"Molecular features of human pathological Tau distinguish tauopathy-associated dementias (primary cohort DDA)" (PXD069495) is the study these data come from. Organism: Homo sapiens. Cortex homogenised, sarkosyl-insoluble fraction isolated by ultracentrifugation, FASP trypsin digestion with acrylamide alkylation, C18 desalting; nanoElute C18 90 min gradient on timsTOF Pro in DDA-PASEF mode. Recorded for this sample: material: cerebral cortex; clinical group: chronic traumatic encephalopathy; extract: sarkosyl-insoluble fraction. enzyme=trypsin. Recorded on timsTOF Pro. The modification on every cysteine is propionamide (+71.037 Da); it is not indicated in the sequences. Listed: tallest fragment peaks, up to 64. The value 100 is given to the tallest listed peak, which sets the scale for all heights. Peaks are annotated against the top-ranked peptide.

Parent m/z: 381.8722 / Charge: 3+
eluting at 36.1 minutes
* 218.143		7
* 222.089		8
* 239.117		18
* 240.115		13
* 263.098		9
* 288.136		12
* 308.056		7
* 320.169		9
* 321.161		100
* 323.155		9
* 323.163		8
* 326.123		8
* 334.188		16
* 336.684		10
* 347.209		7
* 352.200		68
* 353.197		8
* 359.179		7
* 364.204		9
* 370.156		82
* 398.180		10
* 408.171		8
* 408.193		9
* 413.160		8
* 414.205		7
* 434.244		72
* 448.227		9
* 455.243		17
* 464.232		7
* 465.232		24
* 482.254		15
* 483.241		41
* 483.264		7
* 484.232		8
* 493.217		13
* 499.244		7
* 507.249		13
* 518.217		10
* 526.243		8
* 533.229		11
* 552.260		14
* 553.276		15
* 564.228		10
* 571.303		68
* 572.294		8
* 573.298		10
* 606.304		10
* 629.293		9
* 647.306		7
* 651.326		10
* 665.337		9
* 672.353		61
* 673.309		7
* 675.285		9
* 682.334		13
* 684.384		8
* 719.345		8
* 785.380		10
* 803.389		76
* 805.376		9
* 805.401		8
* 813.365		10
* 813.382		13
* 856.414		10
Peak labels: 321.161: y2; 434.244: y3; 571.303: y4; 672.353: y5; 336.684: y5²⁺; 803.389: y6; 573.298: b5; 499.244: b8²⁺; 785.380: y6-H2O; 507.249: y8-NH3²⁺; 334.188: int THI-H2O; 352.200: int THI; 370.156: int MTH; 483.241: int LMTH; 526.243: int THIC
Peptide: INLMTHICK
Match confidence: near certain
Modified residues: only the fixed ones; Calculated mass: 1142.5940 Da; Mass error: +0.7 ppm; Intensity explained: 57%; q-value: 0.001; Protein: V-type proton ATPase subunit H (ATP6V1H, Q9UI12); Peptide ends: one end was not made by the enzyme; Stretches of unproven order: I1-L3